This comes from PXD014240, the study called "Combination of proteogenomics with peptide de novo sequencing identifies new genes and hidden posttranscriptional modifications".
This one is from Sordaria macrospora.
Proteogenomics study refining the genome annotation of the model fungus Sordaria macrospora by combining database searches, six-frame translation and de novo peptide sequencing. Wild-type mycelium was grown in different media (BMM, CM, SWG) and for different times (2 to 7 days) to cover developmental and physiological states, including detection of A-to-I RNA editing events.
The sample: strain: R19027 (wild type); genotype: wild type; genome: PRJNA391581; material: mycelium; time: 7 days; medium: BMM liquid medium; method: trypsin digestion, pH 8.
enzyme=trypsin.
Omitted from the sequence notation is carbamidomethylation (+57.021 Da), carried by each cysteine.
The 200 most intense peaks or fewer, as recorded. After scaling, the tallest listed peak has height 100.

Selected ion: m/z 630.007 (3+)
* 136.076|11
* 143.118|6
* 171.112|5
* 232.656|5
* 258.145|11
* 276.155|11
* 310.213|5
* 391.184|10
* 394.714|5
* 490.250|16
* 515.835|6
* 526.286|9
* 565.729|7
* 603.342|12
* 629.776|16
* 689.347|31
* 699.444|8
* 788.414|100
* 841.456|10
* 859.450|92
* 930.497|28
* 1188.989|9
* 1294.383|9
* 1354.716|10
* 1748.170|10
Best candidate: TPIVDYVAAVAGQLVDEK (confident, 99%)
Modifications: none
Molecular formula: C85H138N20O28
Share of listed intensity explained: 81%
Bond coverage: 10 of 17
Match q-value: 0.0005
Observed mass: 1886.999 Da
Termini: one end was not made by the enzyme
Order taken from the database: T1-D5, V10-A11, G12-Q13, E17-K18
Labelled peaks:
b7	788.414
b8	859.450
b6	689.347
b9	930.497
y4	490.250
y5	603.342
y2-H2O	258.145
Imm-Y	136.076
y2	276.155
y3	391.184
b8-H2O	841.456
b5	526.286
a2	171.112
int PIV	310.213
y7++	394.714